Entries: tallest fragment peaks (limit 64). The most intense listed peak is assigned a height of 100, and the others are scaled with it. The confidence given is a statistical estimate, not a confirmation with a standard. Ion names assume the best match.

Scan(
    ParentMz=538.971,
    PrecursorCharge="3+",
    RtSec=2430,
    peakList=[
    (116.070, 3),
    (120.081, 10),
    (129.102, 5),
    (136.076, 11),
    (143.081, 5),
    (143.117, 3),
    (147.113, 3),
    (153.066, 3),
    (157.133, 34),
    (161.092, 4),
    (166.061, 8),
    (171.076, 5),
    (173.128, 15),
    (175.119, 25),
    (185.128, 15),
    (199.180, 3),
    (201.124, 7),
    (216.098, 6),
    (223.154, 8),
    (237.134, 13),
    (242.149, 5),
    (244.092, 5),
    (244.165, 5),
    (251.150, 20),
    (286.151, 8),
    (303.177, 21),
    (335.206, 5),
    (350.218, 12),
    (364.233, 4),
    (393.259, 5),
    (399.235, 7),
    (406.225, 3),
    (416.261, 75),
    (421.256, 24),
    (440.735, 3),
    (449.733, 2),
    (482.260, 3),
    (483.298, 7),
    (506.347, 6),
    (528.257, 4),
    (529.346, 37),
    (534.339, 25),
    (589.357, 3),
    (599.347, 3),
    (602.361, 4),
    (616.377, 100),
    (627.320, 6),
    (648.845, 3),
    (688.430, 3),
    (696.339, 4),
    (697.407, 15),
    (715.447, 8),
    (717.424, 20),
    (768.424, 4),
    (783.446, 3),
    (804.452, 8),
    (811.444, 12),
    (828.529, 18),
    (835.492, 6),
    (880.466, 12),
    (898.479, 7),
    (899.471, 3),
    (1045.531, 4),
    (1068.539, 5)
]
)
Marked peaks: 136.076 (imm Y), 157.133 (a2), 173.128 (SI-CO internal), 175.119 (y1), 185.128 (b2), 201.124 (SI internal), 223.154 (HI-CO internal), 237.134 (VH internal), 242.149 (LQ internal), 251.150 (HI internal), 286.151 (y2-NH3), 303.177 (y2), 350.218 (IVH internal), 393.259 (a4), 399.235 (y3-NH3), 406.225 (b7^2), 416.261 (y3), 421.256 (b4), 440.735 (b8-H2O^2), 506.347 (a5), 528.257 (HIYN internal), 529.346 (y4), 534.339 (b5), 599.347 (y5-NH3), 616.377 (y5), 697.407 (b6), 717.424 (y6), 783.446 (a7), 804.452 (y7), 811.444 (b7), 880.466 (b8-H2O), 898.479 (b8), 1068.539 (b10-H2O)
Suggested sequence: AIVHIYNSTSILQR
Confidence in the match: 99%
Close rivals: none
Chemical formula: C72H119N21O21
Share of listed intensity explained: 78%
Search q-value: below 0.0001
Organism: Amycolatopsis mediterranei
Measured neutral mass: 1613.891 Da

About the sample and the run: organism=Amycolatopsis mediterranei S699. Sample details: material: cells. The protease used was trypsin. Data were collected on Q Exactive.